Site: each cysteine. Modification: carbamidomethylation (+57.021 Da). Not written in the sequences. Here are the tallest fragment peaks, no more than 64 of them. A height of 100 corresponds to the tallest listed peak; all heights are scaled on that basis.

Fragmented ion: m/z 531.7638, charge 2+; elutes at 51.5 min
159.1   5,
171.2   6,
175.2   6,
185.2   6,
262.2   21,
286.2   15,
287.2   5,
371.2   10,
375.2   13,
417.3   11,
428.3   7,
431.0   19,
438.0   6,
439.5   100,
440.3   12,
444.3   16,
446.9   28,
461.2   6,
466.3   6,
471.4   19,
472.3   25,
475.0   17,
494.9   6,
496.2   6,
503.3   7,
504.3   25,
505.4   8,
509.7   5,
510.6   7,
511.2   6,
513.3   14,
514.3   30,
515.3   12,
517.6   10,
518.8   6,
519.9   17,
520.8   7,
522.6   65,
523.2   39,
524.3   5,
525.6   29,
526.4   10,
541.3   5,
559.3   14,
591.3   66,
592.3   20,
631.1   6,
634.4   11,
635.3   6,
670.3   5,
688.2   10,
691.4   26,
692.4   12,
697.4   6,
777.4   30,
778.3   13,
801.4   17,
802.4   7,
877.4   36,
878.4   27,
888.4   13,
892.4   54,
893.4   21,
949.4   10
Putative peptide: GLDWSELSR
Reliability: 0.99
Modified residues: none
Formula: C46H71N13O16
Calculated monoisotopic mass: 1061.5142 Da
Precursor error: -1.1 ppm
Intensity explained: 47%
Cleavages seen: 8 of 8
Protein match: Astrotactin-1 (Astn1, Q61137)
Residues: 1270-1278
Precursor neutral mass: 1061.513 Da
Residues the ladder does not order: none
Fragment assignments: immonium W = 159.1, b2 = 171.2, y1 = 175.2, y2 = 262.2, b3 = 286.2, y3 = 375.2, a4 = 444.3, y7^2+ = 446.9, b4 = 472.3, y8^2+ = 503.3, y4 = 504.3, y4 isotope = 505.4, precursor-H2O^2+ = 522.6, b5-H2O = 541.3, b5 = 559.3, y5 = 591.3, y5 isotope = 592.3, b6-H2O = 670.3, b6 = 688.2, y6 = 777.4, y6 isotope = 778.3, b7 = 801.4, b7 isotope = 802.4, b8 = 888.4, y7 = 892.4, y7 isotope = 893.4

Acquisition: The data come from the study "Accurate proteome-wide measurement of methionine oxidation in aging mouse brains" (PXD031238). Sample species: Mus musculus. The sample: strain: C57BL/6; material: brain cortex. Protease: trypsin. Recorded with CID fragmentation (instrument: Orbitrap Fusion Lumos). Fragment masses are of low resolution, good to about 0.5 m/z.